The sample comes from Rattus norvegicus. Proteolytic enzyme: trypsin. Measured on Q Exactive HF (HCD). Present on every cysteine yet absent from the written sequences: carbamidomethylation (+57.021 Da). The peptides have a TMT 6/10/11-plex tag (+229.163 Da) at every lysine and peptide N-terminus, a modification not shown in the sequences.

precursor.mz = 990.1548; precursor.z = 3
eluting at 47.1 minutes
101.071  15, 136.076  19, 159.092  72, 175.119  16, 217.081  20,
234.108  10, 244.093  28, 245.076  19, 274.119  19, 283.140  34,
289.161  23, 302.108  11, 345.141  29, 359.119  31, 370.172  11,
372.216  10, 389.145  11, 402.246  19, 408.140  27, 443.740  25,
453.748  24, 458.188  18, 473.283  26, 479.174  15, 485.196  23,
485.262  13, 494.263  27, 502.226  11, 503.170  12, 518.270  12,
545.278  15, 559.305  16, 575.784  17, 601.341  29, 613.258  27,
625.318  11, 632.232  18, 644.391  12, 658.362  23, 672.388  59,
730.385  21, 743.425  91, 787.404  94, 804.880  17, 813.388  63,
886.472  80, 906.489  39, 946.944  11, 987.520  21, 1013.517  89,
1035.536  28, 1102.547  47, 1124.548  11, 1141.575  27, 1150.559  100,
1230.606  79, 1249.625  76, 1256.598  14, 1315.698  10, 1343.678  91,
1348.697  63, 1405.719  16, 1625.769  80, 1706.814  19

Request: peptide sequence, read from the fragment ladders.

Precursor: m/z 990.1548; charge: 3+; neutral mass: 2967.443 Da.

y series, C-terminal end first, starting from the mass of water plus a proton (19.018):
y1 175.119: +156.101 = R
y2 289.161: +114.042 = N
y3 402.246: +113.085 = L/I
y4 473.283: +71.037 = A
y5 601.341: +128.058 = Q
y6 730.385: +129.044 = E
y8 1013.517: +283.132 = a gap (could be P + W, in either order)
y9 1141.575: +128.058 = Q
y10 1256.598: +115.023 = D
y 1625.769: +369.171 = a gap, not read here
Final y -> MH+: 1342.68 = a gap, not read here

b ions, from the N-terminus, starting at a proton (1.007):
b 545.278: +544.271 = a gap (could be E + W, after taking off the terminal +229.16, in either order)
b 658.362: +113.084 = L/I
b 787.404: +129.042 = E
b 886.472: +99.068 = V
b 987.520: +101.048 = T
b 1102.547: +115.027 = D
b 1230.606: +128.059 = Q
b 1343.678: +113.072 = L/I

So far the sequence reads [gap 544.271]LEVTDQL[gap 369.171]DQ[gap 283.132]EQALNR, with masses in place of the unread parts. L = Leu or Ile.

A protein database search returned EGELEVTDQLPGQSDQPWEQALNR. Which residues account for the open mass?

[+229.1629]-EGE accounts for the 544.271 gap (calc. 544.270).
PGQS accounts for the 369.171 gap (calc. 369.165).
PW accounts for the 283.132 gap (calc. 283.132).
Calculated mass 2967.441 Da; observed 2967.443 Da.

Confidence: secure
Peak labels: {"101.071": "imm. Q", "159.092": "imm. W", "175.119": "y1", "217.081": "int. TD", "244.093": "int. DQ", "283.140": "int. PGQ", "289.161": "y2", "345.141": "int. TDQ", "370.172": "int. PGQS", "402.246": "y3", "473.283": "y4", "485.196": "int. PGQSD", "545.278": "b3", "601.341": "y5", "613.258": "int. PGQSDQ", "658.362": "b4", "730.385": "y6", "787.404": "b5", "804.880": "y14-NH3^2", "813.388": "y14^2", "886.472": "b6", "987.520": "b7", "1013.517": "y8", "1102.547": "b8", "1124.548": "y9-NH3", "1141.575": "y9", "1230.606": "b9", "1256.598": "y10", "1315.698": "a10", "1343.678": "b10", "1625.769": "y14"}